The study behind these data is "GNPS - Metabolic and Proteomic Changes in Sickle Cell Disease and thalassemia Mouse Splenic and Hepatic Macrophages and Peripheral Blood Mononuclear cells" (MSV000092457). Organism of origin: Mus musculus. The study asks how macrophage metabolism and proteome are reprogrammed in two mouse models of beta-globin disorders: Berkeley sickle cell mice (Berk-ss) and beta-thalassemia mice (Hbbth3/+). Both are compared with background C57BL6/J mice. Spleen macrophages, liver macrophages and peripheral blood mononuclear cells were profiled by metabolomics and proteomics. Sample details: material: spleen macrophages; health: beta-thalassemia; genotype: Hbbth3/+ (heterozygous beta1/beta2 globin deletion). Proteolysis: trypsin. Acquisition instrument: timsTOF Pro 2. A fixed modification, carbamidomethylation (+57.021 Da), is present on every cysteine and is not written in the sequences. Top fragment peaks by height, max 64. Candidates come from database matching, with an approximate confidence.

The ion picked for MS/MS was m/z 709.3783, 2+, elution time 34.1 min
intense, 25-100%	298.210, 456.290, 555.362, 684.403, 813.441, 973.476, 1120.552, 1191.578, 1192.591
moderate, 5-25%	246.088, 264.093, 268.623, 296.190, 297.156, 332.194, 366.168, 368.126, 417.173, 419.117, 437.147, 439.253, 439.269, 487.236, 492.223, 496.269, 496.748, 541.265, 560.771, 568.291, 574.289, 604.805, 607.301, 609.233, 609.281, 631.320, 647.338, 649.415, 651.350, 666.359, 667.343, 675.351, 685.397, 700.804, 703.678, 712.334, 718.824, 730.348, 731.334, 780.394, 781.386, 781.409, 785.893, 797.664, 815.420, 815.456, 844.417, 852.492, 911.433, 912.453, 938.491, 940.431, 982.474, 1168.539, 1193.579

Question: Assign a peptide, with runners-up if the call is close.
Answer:
1) LIAFCEEVPALR	secure

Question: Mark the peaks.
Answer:
- 973.476: y8
- 456.290: y4
- 813.441: y7
- 1120.552: y9
- 1192.591: y10 iso1
- 1191.578: y10
- 298.210: b3
- 684.403: y6
- 555.362: y5
- 487.236: y8²⁺
- 439.269: y4-NH3
- 492.223: int IAFC
- 437.147: int FCE
- 332.194: int IAF
- 560.771: y9²⁺

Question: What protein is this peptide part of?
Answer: Interferon-activable protein 204 (Ifi204, P0DOV2), residues 65 to 76.